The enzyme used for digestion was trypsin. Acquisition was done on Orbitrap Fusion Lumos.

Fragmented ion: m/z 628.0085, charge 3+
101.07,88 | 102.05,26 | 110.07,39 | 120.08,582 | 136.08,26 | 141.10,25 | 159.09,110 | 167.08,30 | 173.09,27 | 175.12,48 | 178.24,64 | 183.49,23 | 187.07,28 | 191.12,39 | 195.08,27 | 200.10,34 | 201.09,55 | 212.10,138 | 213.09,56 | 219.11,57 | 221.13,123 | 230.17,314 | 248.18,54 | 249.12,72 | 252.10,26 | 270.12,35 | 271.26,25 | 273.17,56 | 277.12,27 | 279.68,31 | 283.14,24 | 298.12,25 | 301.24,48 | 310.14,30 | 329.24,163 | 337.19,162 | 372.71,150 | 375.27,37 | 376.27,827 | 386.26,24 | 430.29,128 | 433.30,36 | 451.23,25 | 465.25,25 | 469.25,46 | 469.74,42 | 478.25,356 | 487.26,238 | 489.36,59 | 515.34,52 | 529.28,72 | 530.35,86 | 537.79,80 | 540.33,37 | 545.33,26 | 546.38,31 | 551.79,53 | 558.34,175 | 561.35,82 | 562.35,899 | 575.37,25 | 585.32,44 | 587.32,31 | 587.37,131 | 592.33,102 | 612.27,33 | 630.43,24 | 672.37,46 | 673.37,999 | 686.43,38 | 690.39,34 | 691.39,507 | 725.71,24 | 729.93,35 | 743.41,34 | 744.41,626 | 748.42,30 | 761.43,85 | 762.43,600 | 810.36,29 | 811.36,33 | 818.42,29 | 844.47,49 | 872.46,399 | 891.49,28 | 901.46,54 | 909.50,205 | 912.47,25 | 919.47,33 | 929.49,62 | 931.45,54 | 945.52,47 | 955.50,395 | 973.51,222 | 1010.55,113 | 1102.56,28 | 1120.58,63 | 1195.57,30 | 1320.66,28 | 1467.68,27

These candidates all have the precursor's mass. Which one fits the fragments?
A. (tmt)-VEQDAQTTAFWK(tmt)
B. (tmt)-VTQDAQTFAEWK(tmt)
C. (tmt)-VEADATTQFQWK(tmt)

B
b and y ion matches: 5 for A, 15 for B and 4 for C.

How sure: 0.99
Assignments: 101.07 (imm. Q) | 102.05 (imm. E) | 120.08 (imm. F) | 159.09 (imm. W) | 173.09 (internal-AE-CO) | 187.07 (internal-DA) | 191.12 (internal-FA-CO) | 200.10 (internal-AQ) | 201.09 (internal-AE) | 219.11 (internal-FA) | 221.13 (internal-TF-CO) | 230.17 (cleaved tag) | 249.12 (internal-TF) | 273.17 (y2-NH3++) | 301.24 (a1) | 329.24 (b1) | 376.27 (y1) | 430.29 (b2) | 530.35 (a3) | 540.33 (b3-H2O) | 545.33 (y2-NH3) | 558.34 (b3) | 562.35 (y2) | 673.37 (b4) | 691.39 (y3) | 744.41 (b5) | 762.43 (y4) | 844.47 (a6) | 872.46 (b6) | 891.49 (y5-H2O) | 909.50 (y5) | 945.52 (a7) | 955.50 (b7-H2O) | 973.51 (b7) | 1010.55 (y6) | 1102.56 (b8-H2O) | 1120.58 (b8) | 1320.66 (b10)
Probable second peptide in the scan: (tmt)-GTGFPETFEVGPGK(tmt) [z=3] - 433.30 (y2) | 587.37 (y4) | 592.33 (b4) | 686.43 (y5) | 818.42 (b6) | 919.47 (b7) | 1195.57 (b9)